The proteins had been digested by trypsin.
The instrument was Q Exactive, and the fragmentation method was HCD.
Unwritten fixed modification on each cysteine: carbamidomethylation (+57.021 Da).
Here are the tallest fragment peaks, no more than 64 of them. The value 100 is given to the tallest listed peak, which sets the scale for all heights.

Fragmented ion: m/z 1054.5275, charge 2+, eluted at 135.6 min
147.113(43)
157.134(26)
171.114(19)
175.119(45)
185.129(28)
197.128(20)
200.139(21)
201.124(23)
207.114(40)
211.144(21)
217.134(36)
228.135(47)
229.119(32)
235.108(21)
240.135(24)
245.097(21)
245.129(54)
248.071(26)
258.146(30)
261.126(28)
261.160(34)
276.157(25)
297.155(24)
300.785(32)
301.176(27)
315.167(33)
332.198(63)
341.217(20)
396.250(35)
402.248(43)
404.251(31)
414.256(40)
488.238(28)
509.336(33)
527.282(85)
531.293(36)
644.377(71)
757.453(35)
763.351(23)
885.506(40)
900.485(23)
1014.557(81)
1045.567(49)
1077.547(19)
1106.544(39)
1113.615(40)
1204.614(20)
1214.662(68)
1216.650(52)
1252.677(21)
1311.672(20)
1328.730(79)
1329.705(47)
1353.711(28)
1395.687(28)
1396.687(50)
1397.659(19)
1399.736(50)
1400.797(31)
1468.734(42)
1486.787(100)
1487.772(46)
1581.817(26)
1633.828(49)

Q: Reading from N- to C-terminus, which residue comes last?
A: It is arginine (R).

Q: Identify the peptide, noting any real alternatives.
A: INSCFSANTVEQILENLR
ID confidence: very strong, 99%
Competing matches: none close

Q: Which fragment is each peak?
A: y13 (1486.79), y8 (1014.56), y11 (1328.73), y5 (644.38), y10 (1214.66), y12 (1399.74), y14 (1633.83), b2 (228.14), y1 (175.12), y3 (402.25), y9 (1113.62), y7 (885.51), y4 (531.29), y6 (757.45), b3 (315.17), b3-H2O (297.16), a2 (200.14), y11-NH3 (1311.67)

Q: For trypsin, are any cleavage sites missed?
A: None were missed.

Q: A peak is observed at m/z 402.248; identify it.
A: The annotation at m/z 402.248 is y3, which stands for the last 3 residues (NLR), charge 1+.

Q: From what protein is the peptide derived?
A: 3-hydroxyisobutyryl-CoA hydrolase, mitochondrial (Hibch, Q5XIE6), residues 267 to 284.

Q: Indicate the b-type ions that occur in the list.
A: b2 and b3.